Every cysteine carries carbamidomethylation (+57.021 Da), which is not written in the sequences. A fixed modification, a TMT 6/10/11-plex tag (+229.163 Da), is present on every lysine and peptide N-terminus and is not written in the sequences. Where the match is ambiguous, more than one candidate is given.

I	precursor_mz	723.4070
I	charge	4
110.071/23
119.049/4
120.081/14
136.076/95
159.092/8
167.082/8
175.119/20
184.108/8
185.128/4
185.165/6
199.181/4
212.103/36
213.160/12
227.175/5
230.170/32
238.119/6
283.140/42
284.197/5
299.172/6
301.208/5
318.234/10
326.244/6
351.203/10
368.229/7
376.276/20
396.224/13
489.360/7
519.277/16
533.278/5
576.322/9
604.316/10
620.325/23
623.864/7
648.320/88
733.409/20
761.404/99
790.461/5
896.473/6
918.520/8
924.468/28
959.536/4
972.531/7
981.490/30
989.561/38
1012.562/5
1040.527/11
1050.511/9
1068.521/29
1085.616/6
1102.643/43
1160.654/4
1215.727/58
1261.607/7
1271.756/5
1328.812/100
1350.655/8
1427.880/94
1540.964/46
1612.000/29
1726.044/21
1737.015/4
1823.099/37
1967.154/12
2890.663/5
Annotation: 136.076 is imm(Y) | 159.092 is imm(W) | 175.119 is y1 | 184.108 is int(PN-CO) | 185.128 is int(AL) | 185.165 is int(LV-CO) | 199.181 is int(LL-CO) | 212.103 is int(PN) | 213.160 is int(LV) | 227.175 is int(LL) | 230.170 is whole tag | 283.140 is int(PNA) | 284.197 is int(ALV) | 299.172 is int(NAL) | 301.208 is b1 | 326.244 is int(LVL) | 396.224 is int(PNAL) | 519.277 is b2 | 620.325 is a3 | 648.320 is b3 | 733.409 is a4 | 761.404 is b4 | 790.461 is y4 | 896.473 is a5 | 918.520 is y5 | 924.468 is b5 | 972.531 is y6-NH3 | 981.490 is b6 | 989.561 is y6 | 1040.527 is a7 | 1050.511 is b7-H2O | 1068.521 is b7 | 1085.616 is y7-NH3 | 1102.643 is y7 | 1215.727 is y8 | 1261.607 is b9-H2O | 1328.812 is y9 | 1350.655 is b10 | 1427.880 is y10 | 1540.964 is y11 | 1612.000 is y12 | 1726.044 is y13 | 1823.099 is y14 | 1967.154 is y16
Best match: AW[Dioxidation]ELYGSPNALVLLIAQEKER (highly likely, 90%)
Modifications: dioxidation on W2
Elemental formula: C126[13C]8H214N30[15N]2O38
Share of listed intensity explained: 88%
Backbone bonds with an ion: 18 of 20
Protein's organism: Homo sapiens

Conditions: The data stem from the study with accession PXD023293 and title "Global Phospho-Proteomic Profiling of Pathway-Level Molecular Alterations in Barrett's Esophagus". The biological source of the sample is Homo sapiens. The sample: material: esophageal biopsy; multiplexed: Barrett's esophagus, paired adjacent normal and non-Barrett's control biopsies. Proteins were proteolysed with trypsin. The instrument was Q Exactive HF-X. The software merged each recognised isotope cluster into one peak at charge 1.